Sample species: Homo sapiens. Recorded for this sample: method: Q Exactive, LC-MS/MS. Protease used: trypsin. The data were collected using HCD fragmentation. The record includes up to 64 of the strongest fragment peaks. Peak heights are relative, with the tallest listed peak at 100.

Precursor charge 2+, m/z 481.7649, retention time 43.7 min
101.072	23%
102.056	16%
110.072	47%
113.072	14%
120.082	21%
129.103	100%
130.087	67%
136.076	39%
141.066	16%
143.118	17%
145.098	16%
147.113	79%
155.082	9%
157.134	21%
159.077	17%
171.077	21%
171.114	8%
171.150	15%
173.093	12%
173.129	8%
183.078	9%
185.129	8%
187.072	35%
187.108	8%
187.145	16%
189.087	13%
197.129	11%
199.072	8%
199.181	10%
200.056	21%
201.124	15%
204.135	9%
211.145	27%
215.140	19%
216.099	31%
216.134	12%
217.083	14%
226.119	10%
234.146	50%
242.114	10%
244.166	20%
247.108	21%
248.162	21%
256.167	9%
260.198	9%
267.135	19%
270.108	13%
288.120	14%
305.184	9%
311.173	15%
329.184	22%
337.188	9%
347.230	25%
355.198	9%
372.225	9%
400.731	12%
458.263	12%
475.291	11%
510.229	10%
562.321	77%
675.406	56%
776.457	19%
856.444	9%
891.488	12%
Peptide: AN[+0.9840]TLSQLSK (prob. 0.99)
Formula: C40H71N11O16 | Calculated monoisotopic mass: 961.5080 Da | Error: +7.5 ppm | Bonds covered: 8 of 8 | Source protein: Ras GTPase-activating-like protein IQGAP2 (IQGAP2, Q13576) | Protein positions: 1267-1275 | Species: Homo sapiens | Neutral mass: 961.515 Da
Labelled peaks: 101.072 -> imm Q | 129.103 -> y1-H2O | 130.087 -> y1-NH3 | 147.113 -> y1 | 159.077 -> a2 | 187.072 -> b2 | 216.134 -> y2-H2O | 234.146 -> y2 | 270.108 -> b3-H2O | 288.120 -> b3 | 311.173 -> internal-LSQ-H2O | 329.184 -> internal-LSQ | 347.230 -> y3 | 458.263 -> y4-NH3 | 475.291 -> y4 | 562.321 -> y5 | 675.406 -> y6 | 776.457 -> y7 | 891.488 -> y8